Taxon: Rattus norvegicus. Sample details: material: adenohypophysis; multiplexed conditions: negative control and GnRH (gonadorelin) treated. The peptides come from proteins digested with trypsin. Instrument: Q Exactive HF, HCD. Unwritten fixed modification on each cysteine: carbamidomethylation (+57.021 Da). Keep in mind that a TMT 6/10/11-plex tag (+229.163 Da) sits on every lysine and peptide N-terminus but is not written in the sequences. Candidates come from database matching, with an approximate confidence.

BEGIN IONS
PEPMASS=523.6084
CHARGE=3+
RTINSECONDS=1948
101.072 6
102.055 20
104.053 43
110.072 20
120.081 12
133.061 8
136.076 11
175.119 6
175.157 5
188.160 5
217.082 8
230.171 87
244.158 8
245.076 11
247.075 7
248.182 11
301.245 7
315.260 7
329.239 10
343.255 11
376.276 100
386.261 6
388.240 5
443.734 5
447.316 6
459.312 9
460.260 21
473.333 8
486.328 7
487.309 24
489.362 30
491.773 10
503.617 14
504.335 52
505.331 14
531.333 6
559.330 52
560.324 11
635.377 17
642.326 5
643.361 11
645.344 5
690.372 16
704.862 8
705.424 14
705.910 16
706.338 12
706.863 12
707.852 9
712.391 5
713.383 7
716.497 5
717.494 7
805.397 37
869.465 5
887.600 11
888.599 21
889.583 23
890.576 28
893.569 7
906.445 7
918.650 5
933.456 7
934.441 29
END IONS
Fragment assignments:
ion	m/z
y1 +K	376.28
y2 +Q	504.34
y3 +M	635.38
b2 +TE	460.26
b3 +V	559.33
b4 +M	690.37
b5 +D	805.40
b6 +E	934.44
y2-H2O	486.33
y2-NH3	487.31
y2-NH3^2+	244.16
a3	531.33
a6	906.45
DE-CO internal	217.08
DE internal	245.08
MD internal	247.08
imm(Q)	101.07
imm(E)	102.06
imm(M)	104.05
intact tag	230.17
Candidate peptides:
#1 TEVMDEMQK (prob. 0.99)
Mods: only the fixed ones | Molecular formula: C60[13C]8H115N13[15N]2O22S2 | Monoisotopic mass: 1567.7992 Da | Error: +2.7 ppm | Cleavages seen: 7 of 8 | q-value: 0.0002 | Order not shown by the fragments: T1-E2